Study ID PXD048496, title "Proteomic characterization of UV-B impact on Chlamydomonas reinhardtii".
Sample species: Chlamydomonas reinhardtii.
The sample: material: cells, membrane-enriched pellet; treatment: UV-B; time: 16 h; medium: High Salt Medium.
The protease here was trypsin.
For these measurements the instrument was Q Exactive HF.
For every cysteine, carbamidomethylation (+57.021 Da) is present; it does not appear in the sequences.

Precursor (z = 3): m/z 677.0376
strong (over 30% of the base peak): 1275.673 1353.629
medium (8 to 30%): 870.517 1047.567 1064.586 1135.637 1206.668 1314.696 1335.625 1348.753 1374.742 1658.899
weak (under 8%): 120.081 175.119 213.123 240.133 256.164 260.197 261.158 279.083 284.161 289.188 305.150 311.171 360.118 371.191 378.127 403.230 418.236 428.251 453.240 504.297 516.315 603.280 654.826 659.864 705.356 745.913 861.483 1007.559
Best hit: (+27.99)-LAASPAAAAAAAGHGAVVQLQR, highly likely, 85%
Mods: formylation on the N-terminus
Calculated monoisotopic mass: 2028.0865 Da
Explained intensity: 43%
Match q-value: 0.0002
Observed mass: 2028.091 Da
Interpreted peaks: y12 (1206.668), y11 (1135.637), y10 (1064.586), y18 (1658.899), y10-17 (1047.567), y14 (1348.753), y8 (870.517), y9 (1007.559), y16^2+ (745.913), b2 (213.123), b3 (284.161), y9^2+ (504.297), b4 (371.191), a3 (256.164), internal PAAA (311.171), internal PAA (240.133), y1 (175.119)